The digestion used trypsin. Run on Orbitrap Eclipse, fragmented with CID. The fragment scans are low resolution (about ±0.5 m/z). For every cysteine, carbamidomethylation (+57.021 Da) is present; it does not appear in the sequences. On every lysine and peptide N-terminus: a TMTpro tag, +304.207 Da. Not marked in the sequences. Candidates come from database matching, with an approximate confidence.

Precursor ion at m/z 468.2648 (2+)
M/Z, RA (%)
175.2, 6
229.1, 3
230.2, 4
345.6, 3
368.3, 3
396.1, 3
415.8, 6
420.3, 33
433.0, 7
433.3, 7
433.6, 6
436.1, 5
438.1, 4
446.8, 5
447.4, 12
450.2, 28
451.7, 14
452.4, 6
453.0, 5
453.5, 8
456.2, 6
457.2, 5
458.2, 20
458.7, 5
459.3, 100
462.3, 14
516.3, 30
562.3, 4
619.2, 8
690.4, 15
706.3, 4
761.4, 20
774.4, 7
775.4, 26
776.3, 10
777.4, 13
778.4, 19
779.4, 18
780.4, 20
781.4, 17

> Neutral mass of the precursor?
934.515 Da, from (m/z − 1.00728) × 2.

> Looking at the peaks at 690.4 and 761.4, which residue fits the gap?
Observed difference: 71.0. Matching residue: alanine (A). Residue mass: 71.0.

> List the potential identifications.
DAAGAAR, probability 98%

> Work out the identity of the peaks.
175.2 is y1, 516.3 is y6, 420.3 is b1, 562.3 is b3, 619.2 is b4, 690.4 is b5, 761.4 is b6, 229.1 is y2-NH3, 459.3 is prec-H2O++